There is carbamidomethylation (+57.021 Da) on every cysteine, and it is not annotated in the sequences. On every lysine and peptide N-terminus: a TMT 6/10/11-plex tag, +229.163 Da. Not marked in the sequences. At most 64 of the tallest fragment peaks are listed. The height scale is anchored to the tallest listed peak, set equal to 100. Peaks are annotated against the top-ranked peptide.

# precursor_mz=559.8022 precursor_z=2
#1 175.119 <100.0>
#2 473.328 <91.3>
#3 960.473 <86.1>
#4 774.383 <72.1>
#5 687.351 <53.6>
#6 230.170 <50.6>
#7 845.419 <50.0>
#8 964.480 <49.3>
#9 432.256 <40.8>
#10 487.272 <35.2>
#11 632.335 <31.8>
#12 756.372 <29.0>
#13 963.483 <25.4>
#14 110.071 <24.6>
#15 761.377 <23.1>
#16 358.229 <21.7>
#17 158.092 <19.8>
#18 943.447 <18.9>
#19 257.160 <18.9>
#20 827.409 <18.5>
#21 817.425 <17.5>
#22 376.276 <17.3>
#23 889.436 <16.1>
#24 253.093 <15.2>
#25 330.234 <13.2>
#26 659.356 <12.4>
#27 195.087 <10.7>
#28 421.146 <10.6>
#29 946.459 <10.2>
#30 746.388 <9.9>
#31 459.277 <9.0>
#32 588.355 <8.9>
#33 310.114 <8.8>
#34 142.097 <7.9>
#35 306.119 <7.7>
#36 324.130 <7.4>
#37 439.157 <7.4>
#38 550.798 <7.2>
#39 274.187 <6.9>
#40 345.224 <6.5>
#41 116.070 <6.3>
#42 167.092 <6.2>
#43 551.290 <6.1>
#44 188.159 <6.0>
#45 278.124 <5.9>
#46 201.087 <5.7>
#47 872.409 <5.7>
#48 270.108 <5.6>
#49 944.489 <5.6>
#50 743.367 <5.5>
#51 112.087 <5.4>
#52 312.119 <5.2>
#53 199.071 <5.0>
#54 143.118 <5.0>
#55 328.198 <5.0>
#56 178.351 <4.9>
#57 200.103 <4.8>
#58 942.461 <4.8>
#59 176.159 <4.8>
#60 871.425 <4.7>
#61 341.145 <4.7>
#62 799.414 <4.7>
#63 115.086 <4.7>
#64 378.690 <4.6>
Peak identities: 175.12 y1 +R, 274.19 y2 +V, 345.22 y3 +A, 432.26 y4 +S, 632.34 y6 +AE, 761.38 y7 +E, 358.23 b1 +Q, 487.27 b2 +E, 687.35 b4 +AE, 774.38 b5 +S, 845.42 b6 +A, 944.49 b7 +V, 158.09 y1-NH3, 257.16 y2-NH3, 328.20 y3-NH3, 743.37 y7-H2O, 756.37 b5-H2O, 827.41 b6-H2O, 330.23 a1, 459.28 a2, 659.36 a4, 746.39 a5, 817.43 a6, 550.80 precursor-H2O++, 551.29 precursor-NH3++, 201.09 internal EA, 112.09 immonium R-NH3, 230.17 intact tag
First choice: QEAESAVR (near certain)
Modifications: only the fixed ones; Precursor mass error: -2.9 ppm; Share of listed intensity explained: 57%; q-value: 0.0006; Species: Homo sapiens; Observed mass: 1117.590 Da; Order not shown by the fragments: A3-E4

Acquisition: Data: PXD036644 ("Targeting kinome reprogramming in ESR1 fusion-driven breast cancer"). Species listed for the study: Homo sapiens and Mus musculus. Conditions of this sample: material: patient-derived xenograft tumor; clinical group: ER-positive breast cancer; fraction: 04. Proteolysis was carried out with trypsin. Mass spectrometer: LTQ Orbitrap. Fragmentation method: HCD.